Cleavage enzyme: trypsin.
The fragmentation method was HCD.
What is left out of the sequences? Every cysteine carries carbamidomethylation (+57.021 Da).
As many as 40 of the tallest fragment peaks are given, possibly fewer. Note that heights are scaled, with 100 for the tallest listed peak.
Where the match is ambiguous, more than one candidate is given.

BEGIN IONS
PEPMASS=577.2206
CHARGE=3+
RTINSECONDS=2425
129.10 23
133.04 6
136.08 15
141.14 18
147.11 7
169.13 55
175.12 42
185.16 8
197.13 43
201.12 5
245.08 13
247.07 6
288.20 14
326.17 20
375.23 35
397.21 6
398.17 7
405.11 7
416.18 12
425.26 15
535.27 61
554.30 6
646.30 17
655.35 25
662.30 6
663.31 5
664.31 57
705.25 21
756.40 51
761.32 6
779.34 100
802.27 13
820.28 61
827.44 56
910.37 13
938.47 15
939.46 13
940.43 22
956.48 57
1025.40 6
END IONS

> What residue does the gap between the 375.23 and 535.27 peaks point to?
A residue mass of 160.03, that of cysteine (C) with carbamidomethylation, matches the observed gap of 160.04.

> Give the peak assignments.
175.12 -> y1, 288.20 -> y2, 375.23 -> y3, 535.27 -> y4, 664.31 -> y5, 779.34 -> y6, 910.37 -> y7, 1025.40 -> y8, 416.18 -> b4, 705.25 -> b6, 820.28 -> b7, 646.30 -> y5-H2O, 761.32 -> y6-H2O, 398.17 -> b4-H2O, 802.27 -> b7-H2O, 201.12 -> internal SI, 245.08 -> internal ED, 247.07 -> internal DM, 405.11 -> internal N(+0.98)CE, 133.04 -> C(cam) immonium

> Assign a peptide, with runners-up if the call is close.
DGKN(+0.98)CEDMDECSIR
Match probability: 99%

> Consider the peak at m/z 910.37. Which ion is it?
Peak at m/z 910.37, assigned y7: the last 7 residues (MDECSIR), charge 1+.